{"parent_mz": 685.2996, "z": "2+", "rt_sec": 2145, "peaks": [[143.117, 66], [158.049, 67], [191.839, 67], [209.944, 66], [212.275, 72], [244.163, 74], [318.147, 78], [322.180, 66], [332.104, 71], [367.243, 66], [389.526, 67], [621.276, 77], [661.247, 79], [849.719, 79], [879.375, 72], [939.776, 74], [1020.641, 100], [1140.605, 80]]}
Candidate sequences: {"RDNEAYQASC(cam)R": "60%"}
Fragment matches: 621.276 y5

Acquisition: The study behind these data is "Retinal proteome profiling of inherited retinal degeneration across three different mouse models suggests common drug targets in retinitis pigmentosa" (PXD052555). The sample under study is from Mus musculus. Recorded for this sample: material: retina; genotype: Pde6b rd10 homozygous; health: retinitis pigmentosa model; time: postnatal day 38; setting: dark rearing to postnatal day 28, then cyclic light rearing for 9 days; sex: male. The enzyme used for digestion was trypsin. Peptides were fragmented with HCD and the spectra were recorded on Q Exactive.